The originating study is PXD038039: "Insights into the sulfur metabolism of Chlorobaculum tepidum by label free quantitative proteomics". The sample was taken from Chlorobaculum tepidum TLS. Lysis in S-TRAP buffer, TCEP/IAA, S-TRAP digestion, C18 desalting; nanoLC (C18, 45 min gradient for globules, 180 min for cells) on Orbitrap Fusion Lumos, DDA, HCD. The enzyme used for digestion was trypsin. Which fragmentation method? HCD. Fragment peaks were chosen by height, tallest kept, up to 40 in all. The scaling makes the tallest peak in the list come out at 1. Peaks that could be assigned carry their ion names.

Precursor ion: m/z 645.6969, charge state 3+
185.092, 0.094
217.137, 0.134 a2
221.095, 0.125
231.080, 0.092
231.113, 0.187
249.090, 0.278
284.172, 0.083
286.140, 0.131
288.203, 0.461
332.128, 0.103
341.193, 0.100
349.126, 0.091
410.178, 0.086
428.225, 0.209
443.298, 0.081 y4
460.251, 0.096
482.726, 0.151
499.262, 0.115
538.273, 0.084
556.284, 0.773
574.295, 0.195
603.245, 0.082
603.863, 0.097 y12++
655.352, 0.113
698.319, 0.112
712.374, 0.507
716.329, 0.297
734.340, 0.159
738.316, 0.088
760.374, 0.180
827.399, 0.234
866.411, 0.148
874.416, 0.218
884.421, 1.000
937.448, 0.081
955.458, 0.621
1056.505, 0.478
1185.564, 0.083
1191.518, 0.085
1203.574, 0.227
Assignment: MLNVVGDPIDGKGPVPAKK
Estimated confidence: possible
Probable co-eluting peptide: M(ox)TTVDGLFTAGDGVGASGHK (3+), giving b2 249.090, y2 284.172, y3 341.193, y4 428.225, y5 499.262, y6 556.284, y7 655.352, y8 712.374, b7 734.340, y9 827.399, y10 884.421, y11 955.458, y12 1056.505, y13 1203.574